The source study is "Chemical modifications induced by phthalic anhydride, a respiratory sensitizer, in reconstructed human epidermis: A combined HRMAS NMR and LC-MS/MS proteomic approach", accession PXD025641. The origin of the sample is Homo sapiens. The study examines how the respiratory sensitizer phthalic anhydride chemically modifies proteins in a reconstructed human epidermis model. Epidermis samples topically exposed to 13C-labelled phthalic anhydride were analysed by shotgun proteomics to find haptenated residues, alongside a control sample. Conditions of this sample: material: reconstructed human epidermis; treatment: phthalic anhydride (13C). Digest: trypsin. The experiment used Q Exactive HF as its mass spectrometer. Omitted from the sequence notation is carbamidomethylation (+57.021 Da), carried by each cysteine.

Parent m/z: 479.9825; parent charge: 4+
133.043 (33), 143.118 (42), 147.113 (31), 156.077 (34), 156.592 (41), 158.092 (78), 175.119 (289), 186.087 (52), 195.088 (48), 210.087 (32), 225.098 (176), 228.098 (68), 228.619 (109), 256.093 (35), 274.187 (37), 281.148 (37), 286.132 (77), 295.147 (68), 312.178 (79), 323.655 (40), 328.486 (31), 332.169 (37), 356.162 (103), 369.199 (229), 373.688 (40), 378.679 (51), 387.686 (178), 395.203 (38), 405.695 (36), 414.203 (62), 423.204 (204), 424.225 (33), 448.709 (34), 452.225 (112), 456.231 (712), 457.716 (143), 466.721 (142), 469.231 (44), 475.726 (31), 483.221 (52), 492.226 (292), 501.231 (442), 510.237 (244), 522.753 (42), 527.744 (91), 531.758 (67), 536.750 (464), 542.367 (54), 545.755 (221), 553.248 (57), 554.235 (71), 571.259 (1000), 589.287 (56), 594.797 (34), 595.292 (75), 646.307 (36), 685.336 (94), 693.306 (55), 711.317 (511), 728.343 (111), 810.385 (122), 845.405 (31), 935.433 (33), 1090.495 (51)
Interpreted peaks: {"y1 +R": 175.119, "y2 +H": 312.178, "y2++": 156.592, "y3 +G": 369.199, "y4 +S": 456.231, "y4++": 228.619, "y5 +D": 571.259, "y5++": 286.132, "y6 +R[+0.9840]": 728.343, "b2 +HS": 225.098, "b4 +GI": 395.203, "b5 +G": 452.225, "b6 +H": 589.287, "b6++": 295.147, "b7 +G": 646.307, "b7++": 323.655, "b8++ +Q": 387.686, "b9 +A": 845.405, "b9++": 423.204, "b10++ +S": 466.721, "b11++ +S": 510.237, "b12 +A": 1090.495, "b12++": 545.755, "b13++ +V": 595.292, "y1-NH3": 158.092, "y5-H2O": 553.248, "y5-NH3": 554.235, "y6-NH3": 711.317, "y6-NH3++": 356.162, "y7-NH3": 810.385, "y7-NH3++": 405.695, "b8-H2O++": 378.679, "b10-H2O++": 457.716, "b11-H2O++": 501.231, "prec-NH3++++": 475.726, "int GQ": 186.087, "int GH": 195.088}
Suggested sequence: HSGIGHGQASSAVR[+0.9840]DSGHR - high
Formula: C76H121N31O28
Mass error: +0.6 ppm
Matched intensity: 76%
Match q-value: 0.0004
Source protein: Filaggrin (FLG, P20930)
Organism: Homo sapiens
Precursor neutral mass: 1915.901 Da
Order not shown by the fragments: H1-S2, G3-I4